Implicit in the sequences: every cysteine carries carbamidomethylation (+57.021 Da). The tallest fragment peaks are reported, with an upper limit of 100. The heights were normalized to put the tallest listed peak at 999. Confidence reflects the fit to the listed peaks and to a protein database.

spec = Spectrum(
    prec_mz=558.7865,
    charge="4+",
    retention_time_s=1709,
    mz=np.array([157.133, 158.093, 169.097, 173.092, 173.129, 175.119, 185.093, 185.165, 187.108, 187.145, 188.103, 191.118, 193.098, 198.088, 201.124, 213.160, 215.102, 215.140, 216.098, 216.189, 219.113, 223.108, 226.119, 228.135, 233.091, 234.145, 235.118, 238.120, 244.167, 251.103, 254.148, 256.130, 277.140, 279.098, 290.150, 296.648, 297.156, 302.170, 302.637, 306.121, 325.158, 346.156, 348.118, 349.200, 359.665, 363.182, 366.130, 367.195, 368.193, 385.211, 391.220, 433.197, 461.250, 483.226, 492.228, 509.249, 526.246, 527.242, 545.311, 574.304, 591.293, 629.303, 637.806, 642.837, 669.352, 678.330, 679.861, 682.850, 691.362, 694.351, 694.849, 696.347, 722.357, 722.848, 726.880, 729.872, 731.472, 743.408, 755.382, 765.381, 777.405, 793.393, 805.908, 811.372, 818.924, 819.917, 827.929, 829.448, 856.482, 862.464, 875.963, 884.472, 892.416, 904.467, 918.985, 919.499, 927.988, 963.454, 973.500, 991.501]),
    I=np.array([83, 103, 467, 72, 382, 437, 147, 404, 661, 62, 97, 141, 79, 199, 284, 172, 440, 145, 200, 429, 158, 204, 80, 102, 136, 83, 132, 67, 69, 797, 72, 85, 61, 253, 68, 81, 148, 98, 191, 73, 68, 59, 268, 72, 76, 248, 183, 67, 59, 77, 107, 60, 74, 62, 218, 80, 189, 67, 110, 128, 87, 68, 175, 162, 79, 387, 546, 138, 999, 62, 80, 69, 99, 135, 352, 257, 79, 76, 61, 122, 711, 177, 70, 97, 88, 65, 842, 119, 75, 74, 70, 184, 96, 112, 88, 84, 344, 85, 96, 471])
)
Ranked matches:
1. VDYSLTTAPHRPTPGIYMGR: 0.99
Precursor mass error: +0.5 ppm
Bond coverage: 14 of 19
Neutral mass: 2231.117 Da
Order not fixed by the main ion series: V1-D2, P12-P14, G15-I16, M18-G19
Peak assignments: {"175.119": "y1+", "363.182": "y3+", "526.246": "y4+", "696.347": "y6+", "991.501": "y9+", "574.304": "y10++", "642.837": "y11++", "691.362": "y12++", "461.250": "y12+++", "726.880": "y13++", "777.405": "y14++", "827.929": "y15++", "884.472": "y16++", "927.988": "y17++", "215.102": "b2+", "158.093": "y1-NH3+", "346.156": "y3-NH3+", "973.500": "y9-H2O+", "682.850": "y12-NH3++", "818.924": "y15-H2O++", "875.963": "y16-NH3++", "918.985": "y17-H2O++", "187.108": "a2+", "238.120": "internal TPG-H2O", "256.130": "internal TPG", "302.170": "internal SLT", "348.118": "internal DYS-H2O", "366.130": "internal DYS", "391.220": "internal PHR"}

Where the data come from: The sample originates from Echinococcus multilocularis. Experimental condition: material: metacestode vesicle tissue; method: nanoLC C18, Q Exactive, data-dependent label-free. Proteolysis: trypsin. The technique used to fragment the peptides was HCD.